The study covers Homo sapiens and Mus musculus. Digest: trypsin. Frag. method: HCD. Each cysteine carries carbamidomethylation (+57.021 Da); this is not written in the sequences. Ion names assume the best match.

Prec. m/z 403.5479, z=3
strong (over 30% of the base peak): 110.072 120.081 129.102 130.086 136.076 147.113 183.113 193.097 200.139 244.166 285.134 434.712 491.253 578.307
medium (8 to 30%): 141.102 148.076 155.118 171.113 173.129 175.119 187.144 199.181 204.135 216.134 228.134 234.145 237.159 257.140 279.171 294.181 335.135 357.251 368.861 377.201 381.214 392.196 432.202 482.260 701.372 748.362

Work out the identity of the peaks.
147.113	y1
234.145	y2
381.214	y3
482.260	y4
377.201	y6^2
434.712	y7^2
491.253	y8^2
228.134	b2
129.102	y1-H2O
130.086	y1-NH3
216.134	y2-H2O
200.139	a2
120.081	imm(F)

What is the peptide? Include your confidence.
NLLDRDTFSK
Probability: 99%

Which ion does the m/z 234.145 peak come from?
You are looking at y2 at m/z 234.145, which corresponds to the last 2 residues (SK), charge 1+.

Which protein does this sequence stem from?
Copine-8 (CPNE8, Q86YQ8, Homo sapiens), residues 34 to 43; it is shared, with other genes numbering 1.

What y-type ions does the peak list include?
y1, y2, y3, y4, y6, y7 and y8.